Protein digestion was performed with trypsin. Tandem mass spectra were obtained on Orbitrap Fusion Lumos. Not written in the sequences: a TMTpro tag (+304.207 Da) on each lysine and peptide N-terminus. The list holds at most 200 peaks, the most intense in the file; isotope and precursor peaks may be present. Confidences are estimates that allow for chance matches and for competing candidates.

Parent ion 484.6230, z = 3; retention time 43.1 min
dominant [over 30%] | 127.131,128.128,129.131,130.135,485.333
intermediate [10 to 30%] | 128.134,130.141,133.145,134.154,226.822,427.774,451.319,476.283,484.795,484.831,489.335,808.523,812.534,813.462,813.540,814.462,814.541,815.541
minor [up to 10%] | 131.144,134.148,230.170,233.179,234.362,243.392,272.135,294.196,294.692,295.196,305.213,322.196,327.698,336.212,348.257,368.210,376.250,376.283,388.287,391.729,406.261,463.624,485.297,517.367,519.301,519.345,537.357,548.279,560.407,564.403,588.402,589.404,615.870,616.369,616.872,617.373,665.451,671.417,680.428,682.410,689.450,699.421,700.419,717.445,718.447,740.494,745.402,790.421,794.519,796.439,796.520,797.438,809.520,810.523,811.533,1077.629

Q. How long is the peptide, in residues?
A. Residues: 7.

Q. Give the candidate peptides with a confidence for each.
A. {"ALVEM[Oxidation]HK": "almost certain, 99%"}

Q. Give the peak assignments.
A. reporter 127.131; reporter 128.128; reporter 128.134; reporter 129.131; reporter 130.135; reporter 130.141; reporter 131.144; reporter 133.145; reporter 134.148; reporter 134.154; y(2)++ 294.692; y(2)++ isotope 295.196; intact tag 305.213; y(3)-CH4SO++ 336.212; a(1)+ 348.257; y(3)++ 368.210; b(1)+ 376.250; y(1)+ 451.319; b(2)+ 489.335; a(3)+ 560.407; b(3)+ 588.402; b(3)+ isotope 589.404; y(3)-CH4SO+ 671.417; a(4)+ 689.450; b(4)+ 717.445; b(4)+ isotope 718.447

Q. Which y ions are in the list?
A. y1, y2 and y3.